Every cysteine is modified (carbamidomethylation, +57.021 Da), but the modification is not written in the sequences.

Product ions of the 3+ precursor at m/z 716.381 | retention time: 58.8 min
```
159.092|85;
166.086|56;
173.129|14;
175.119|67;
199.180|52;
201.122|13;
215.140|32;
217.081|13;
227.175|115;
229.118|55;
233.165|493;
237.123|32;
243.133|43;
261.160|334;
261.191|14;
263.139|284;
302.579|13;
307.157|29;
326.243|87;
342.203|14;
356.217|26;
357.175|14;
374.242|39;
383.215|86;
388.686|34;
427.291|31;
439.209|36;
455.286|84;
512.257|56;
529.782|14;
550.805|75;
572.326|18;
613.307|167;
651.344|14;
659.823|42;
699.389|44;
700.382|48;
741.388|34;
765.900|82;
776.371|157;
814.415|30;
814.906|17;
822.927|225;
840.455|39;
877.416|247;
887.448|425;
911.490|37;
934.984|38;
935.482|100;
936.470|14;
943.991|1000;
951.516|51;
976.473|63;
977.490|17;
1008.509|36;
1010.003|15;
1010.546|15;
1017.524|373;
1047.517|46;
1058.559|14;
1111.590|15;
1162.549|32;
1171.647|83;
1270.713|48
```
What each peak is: 175.119 y_1 | 383.215 y_3 | 512.257 y_4 | 613.307 y_5 | 307.157 y_5^2 | 776.371 y_6 | 388.686 y_6^2 | 877.416 y_7 | 439.209 y_7^2 | 976.473 y_8 | 1047.517 y_9 | 1162.549 y_10 | 659.823 y_11^2 | 765.900 y_13^2 | 822.927 y_14^2 | 887.448 y_15^2 | 943.991 y_16^2 | 1017.524 y_17^2 | 261.160 b_2 | 374.242 b_3 | 550.805 b_9^2 | 1171.647 b_10 | 1270.713 b_11 | 814.415 y_14-17^2 | 934.984 y_16-18^2 | 935.482 y_16-17^2 | 1008.509 y_17-18^2 | 233.165 a_2 | 173.129 internal VT-28 | 201.122 internal VT | 215.140 internal LE-28 | 243.133 internal LE | 357.175 internal LEN
ID: IFLENVIRDAVTYTEHAR
Probability correct: 99%
PTMs: none; Bonds covered: 15 of 17; Observed mass: 2146.121 Da; Order not fixed by the main ion series: V6-I7, H16-A17

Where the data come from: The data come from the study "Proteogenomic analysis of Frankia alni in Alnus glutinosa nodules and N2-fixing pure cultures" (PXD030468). Sample details: organism: Frankia alni; strain: ACN14a. Enzyme used for proteolysis: trypsin. Measurements were performed with Q Exactive HF as the instrument.